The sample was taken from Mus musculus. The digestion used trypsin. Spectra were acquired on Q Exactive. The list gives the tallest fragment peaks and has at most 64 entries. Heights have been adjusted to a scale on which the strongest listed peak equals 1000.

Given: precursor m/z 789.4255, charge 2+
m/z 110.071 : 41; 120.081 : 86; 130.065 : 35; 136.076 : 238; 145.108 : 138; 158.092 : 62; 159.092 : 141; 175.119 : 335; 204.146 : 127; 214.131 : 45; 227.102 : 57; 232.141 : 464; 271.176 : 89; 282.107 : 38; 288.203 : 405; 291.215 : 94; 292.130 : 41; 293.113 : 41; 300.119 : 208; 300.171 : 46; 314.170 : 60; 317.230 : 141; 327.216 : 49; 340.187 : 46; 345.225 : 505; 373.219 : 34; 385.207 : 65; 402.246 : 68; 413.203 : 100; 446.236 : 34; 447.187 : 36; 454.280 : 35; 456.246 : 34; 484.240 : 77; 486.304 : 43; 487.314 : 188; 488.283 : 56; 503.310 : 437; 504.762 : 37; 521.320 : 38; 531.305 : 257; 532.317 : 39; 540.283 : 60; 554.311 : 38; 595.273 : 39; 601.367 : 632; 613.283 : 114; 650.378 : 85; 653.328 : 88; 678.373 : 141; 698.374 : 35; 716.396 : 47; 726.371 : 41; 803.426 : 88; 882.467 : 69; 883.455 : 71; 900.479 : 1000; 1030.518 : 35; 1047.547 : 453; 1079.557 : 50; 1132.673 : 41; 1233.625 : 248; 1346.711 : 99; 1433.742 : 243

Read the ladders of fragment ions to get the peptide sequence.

Precursor (2+) at m/z 789.4255: neutral mass 1576.836 Da.

From the C-terminus, the y series, with water plus one proton (19.018) as its origin:
y1 175.119: +156.101 = R
y2 288.203: +113.084 = L/I
y4 488.283: +200.080 = a gap that fits A + E (order open)
y5 601.367: +113.084 = L/I
y6 716.396: +115.029 = D
y7 803.426: +87.030 = S
y8 900.479: +97.053 = P
y9 1047.547: +147.068 = F
y10 1233.625: +186.078 = W
y11 1346.711: +113.086 = L/I
Gap from the last y ion to MH+: 231.13 = S with the terminal +144.10

b series, N-terminal residue first, counted from a proton (1.007):
b1 232.141: +231.134 = S with the terminal +144.10
b2 345.225: +113.084 = L/I
b3 531.305: +186.080 = W
b4 678.373: +147.068 = F

These steps get as far as [+144.1021]-SLWFPSDL(200.080 Da)LR, leaving the gaps open. Each L may be isoleucine.

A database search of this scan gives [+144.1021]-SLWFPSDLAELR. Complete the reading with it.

200.080: AE, 200.080 by calculation
Calculated mass 1576.837 Da; observed 1576.836 Da.

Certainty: confident
Peak labels: 120.081: immonium F, 145.108: whole tag, 158.092: y1-NH3, 159.092: immonium W, 175.119: y1, 204.146: a1, 232.141: b1, 271.176: y2-NH3, 282.107: internal PSD-H2O, 288.203: y2, 300.119: internal PSD, 300.171: internal LW, 314.170: internal LAE, 317.230: a2, 327.216: b2-H2O, 345.225: b2, 413.203: internal PSDL, 447.187: internal FPSD, 484.240: internal PSDLA, 488.283: y4, 503.310: a3, 531.305: b3, 601.367: y5, 613.283: internal PSDLAE, 650.378: a4, 678.373: b4, 716.396: y6, 803.426: y7, 882.467: y8-H2O, 883.455: y8-NH3, 900.479: y8, 1030.518: y9-NH3, 1047.547: y9, 1233.625: y10, 1346.711: y11